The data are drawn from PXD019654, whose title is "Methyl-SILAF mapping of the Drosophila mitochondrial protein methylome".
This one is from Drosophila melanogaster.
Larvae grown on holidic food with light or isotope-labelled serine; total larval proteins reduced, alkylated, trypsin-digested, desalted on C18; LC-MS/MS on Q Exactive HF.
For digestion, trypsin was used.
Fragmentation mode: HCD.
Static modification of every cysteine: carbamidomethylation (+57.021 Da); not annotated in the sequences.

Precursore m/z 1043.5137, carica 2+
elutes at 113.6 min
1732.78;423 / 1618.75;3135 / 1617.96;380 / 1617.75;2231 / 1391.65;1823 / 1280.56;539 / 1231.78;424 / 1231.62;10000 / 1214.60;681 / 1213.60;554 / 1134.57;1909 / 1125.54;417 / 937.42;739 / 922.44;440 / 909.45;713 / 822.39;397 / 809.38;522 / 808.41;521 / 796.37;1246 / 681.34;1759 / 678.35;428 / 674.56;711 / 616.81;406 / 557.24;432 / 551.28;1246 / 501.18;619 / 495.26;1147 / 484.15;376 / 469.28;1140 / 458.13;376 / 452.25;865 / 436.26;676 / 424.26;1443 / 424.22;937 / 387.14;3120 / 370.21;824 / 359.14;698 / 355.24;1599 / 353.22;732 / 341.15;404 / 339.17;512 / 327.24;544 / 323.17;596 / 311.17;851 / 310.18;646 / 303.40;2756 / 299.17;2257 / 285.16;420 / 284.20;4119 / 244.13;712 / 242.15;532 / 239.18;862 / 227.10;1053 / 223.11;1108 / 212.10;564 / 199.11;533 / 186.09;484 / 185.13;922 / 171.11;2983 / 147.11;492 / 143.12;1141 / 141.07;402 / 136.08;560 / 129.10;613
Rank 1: AVLANPECPPQIDWANYK
Est. probability: 99%
Elemental formula: C94H140N24O28S | Error: +6.7 ppm | Matched intensity: 75% | Cleavages seen: 14 of 17 | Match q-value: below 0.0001 | Taxon: Drosophila melanogaster | Measured neutral mass: 2085.013 Da | Order not fixed by the main ion series: A1-V2, P6-E7, P10-Q11
Peak labels: [(129.10, "y(1)-H2O"), (136.08, "Y immonium"), (143.12, "a(2)"), (147.11, "y(1)"), (171.11, "b(2)"), (185.13, "internal LA"), (186.09, "internal AN"), (199.11, "internal PE-CO"), (212.10, "internal NP"), (227.10, "internal PE"), (242.15, "internal QI"), (284.20, "b(3)"), (299.17, "internal LAN"), (310.18, "y(2)"), (323.17, "internal PPQ"), (327.24, "a(4)"), (341.15, "internal NPE"), (355.24, "b(4)"), (387.14, "internal PEC"), (424.22, "y(3)"), (436.26, "internal PPQI"), (452.25, "b(5)-NH3"), (469.28, "b(5)"), (495.26, "y(4)"), (501.18, "internal NPEC"), (551.28, "internal PPQID"), (678.35, "b(7)-NH3"), (681.34, "y(5)"), (796.37, "y(6)"), (809.38, "y(13)++"), (909.45, "y(7)"), (1134.57, "y(9)"), (1213.60, "y(10)-H2O"), (1214.60, "y(10)-NH3"), (1231.62, "y(10)"), (1391.65, "y(11)"), (1617.75, "y(13)"), (1618.75, "y(13) iso1")]